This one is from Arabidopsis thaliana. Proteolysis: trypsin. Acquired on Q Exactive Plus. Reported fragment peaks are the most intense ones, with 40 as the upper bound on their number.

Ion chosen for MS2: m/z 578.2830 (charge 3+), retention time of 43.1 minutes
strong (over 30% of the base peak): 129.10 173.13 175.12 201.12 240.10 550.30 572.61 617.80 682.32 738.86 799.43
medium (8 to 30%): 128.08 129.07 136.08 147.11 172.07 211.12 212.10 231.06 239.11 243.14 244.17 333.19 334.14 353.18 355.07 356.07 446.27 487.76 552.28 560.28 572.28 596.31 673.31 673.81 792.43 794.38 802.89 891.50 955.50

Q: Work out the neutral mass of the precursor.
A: Subtract 1.00728 from the m/z and multiply the result by 3: 1731.827 Da.

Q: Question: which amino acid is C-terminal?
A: Arginine (R)

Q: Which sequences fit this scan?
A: QQLEMEREEEQKR
Posterior probability: 0.99

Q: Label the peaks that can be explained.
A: 175.12 = y(1), 487.76 = y(7) 2+, 552.28 = y(8) 2+, 617.80 = y(9) 2+, 682.32 = y(10) 2+, 738.86 = y(11) 2+, 802.89 = y(12) 2+, 673.31 = y(10)-H2O 2+, 794.38 = y(12)-NH3 2+, 239.11 = b(2)-H2O, 240.10 = b(2)-NH3, 353.18 = b(3)-NH3, 572.28 = p-H2O 3+, 572.61 = p-NH3 3+, 243.14 = int. LE, 673.81 = y(10)-H2O 2+ 13C